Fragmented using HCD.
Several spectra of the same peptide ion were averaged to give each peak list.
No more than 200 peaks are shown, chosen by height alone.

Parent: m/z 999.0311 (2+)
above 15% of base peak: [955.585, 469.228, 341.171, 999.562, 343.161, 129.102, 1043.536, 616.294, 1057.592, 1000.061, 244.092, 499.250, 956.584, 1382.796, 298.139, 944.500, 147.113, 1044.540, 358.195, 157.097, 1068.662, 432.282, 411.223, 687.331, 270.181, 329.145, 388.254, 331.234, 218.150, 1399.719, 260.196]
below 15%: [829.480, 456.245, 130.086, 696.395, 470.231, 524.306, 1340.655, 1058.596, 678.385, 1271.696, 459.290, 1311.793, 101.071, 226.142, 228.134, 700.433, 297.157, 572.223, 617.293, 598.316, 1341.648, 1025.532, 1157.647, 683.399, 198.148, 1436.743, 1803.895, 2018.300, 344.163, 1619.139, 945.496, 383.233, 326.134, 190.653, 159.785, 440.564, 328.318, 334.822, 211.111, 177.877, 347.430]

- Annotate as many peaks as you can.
  147.11 → y1
218.15 → y2
331.23 → y3
388.25 → y4
459.29 → y5
700.43 → y7
829.48 → y8
944.50 → y9
1057.59 → y10
1271.70 → y12
1399.72 → y13
157.10 → b1
270.18 → b2
499.25 → b4
598.32 → b5
130.09 → y1-NH3
683.40 → y7-NH3
129.10 → a1
329.15 → int. NDV
343.16 → int. IND
456.25 → int. QDVL
101.07 → Q immonium
344.16 → int. IND isotope
945.50 → y9 isotope
1058.60 → y10 isotope

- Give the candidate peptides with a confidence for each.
    (carb)-LINDVQDVLDEQLAGLAK: high, 99%

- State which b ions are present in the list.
  b1, b2, b4 and b5.

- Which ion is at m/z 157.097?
  Peak at m/z 157.097, assigned b1: the first residue (L), charge 1+.